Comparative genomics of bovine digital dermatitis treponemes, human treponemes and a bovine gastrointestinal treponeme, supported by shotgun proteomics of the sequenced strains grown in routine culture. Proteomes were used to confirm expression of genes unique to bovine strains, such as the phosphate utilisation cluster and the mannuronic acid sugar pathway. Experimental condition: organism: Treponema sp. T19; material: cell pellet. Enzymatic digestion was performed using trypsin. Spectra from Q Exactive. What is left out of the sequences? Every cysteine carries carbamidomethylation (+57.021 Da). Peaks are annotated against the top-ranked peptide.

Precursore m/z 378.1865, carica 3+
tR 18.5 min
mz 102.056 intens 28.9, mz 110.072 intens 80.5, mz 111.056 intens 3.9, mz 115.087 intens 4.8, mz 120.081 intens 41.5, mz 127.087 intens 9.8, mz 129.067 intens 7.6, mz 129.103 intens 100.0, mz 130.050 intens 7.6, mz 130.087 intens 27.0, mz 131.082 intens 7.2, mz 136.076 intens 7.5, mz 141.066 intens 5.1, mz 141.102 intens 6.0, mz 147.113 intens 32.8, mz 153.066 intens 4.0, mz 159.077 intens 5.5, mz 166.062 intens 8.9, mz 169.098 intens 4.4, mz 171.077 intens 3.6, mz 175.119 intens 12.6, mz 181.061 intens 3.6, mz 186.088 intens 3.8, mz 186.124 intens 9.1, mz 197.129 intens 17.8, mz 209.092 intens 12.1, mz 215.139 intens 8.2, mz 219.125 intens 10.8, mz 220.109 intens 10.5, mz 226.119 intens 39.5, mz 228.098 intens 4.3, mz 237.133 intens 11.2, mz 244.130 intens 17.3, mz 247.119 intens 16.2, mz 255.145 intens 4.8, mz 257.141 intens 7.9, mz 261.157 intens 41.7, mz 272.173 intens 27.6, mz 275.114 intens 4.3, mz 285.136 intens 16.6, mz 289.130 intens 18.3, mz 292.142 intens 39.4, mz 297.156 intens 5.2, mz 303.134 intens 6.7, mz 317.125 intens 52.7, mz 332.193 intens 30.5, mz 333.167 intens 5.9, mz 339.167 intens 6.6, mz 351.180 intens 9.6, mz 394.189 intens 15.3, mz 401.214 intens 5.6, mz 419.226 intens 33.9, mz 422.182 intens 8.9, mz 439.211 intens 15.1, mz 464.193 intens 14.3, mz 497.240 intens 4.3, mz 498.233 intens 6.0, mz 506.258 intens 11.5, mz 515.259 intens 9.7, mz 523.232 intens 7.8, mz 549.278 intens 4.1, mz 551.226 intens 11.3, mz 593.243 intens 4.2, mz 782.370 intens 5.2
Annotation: 129.10 (y1-H2O), 110.07 (immonium H), 261.16 (y2), 120.08 (immonium F), 419.23 (y4), 147.11 (y1), 332.19 (y3), 102.06 (immonium E), 130.09 (y1-NH3), 244.13 (y2-NH3), 506.26 (y5), 351.18 (b3), 186.12 (a2), 131.08 (y2²⁺), 333.17 (b3-H2O), 401.21 (y4-H2O), 782.37 (y7)
Candidate peptides:
1) NVHFESSANK - almost certain
Calculated mass: 1131.5309 Da
Precursor error: +6.0 ppm
Intensity explained: 48%
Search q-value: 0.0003
From protein: Uncharacterized protein (HMPREF9195_01048, A0AA87TFA0)
Residues: 366-375
Precursor neutral mass: 1131.538 Da